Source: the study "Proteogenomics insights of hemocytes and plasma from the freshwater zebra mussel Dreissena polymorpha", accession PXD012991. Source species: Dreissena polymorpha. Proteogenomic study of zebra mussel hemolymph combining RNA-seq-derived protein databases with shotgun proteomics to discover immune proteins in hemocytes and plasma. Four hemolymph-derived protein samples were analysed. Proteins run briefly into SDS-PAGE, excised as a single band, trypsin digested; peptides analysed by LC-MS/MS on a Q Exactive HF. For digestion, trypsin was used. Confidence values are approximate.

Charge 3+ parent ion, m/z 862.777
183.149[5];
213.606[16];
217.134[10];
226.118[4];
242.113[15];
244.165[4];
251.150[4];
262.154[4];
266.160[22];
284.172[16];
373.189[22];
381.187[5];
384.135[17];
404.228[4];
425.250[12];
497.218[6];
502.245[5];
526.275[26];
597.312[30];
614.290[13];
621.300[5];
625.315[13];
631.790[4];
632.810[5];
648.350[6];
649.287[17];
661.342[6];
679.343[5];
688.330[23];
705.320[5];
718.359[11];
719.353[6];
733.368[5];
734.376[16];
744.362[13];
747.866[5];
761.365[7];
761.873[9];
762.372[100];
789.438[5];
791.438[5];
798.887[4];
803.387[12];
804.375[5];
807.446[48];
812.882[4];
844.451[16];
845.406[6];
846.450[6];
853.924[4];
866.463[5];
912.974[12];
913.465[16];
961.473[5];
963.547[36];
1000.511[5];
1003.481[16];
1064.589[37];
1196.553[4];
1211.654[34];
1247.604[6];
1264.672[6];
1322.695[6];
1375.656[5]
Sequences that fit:
- HKDMHIPGSPFQFTVGPIAGGGAHK | 0.98
Modifications: none
Elemental formula: C117H176N34O31S
Calculated monoisotopic mass: 2585.2961 Da
Matched intensity: 72%
Cleavages seen: 13 of 24
Protein match: Uncharacterized protein (DPMN_118122, A0A9D4JN80)
Observed mass: 2585.309 Da
Residues the ladder does not order: H1-K2, M4-H5, P7-S9, P10-F11, V15-G16, P17-I18, G20-A23, H24-K25
Assigned peaks: 242.113 int. PGS, 251.150 int. HI, 266.160 b2, 284.172 y2, 373.189 int. PFQ, 381.187 b3, 384.135 int. DMH, 404.228 y9++, 497.218 int. DMHI, 502.245 b9++, 526.275 y6, 597.312 y7, 614.290 int. PGSPFQ, 621.300 int. PFQFT, 649.287 b5, 688.330 b12++, 734.376 a6, 744.362 b6-H2O, 761.873 b13++, 762.372 b6, 803.387 b14-H2O++, 807.446 y9, 912.974 y19++, 963.547 y11, 1003.481 b9, 1064.589 y12, 1211.654 y13, 1247.604 b11, 1322.695 y14-NH3, 1375.656 b12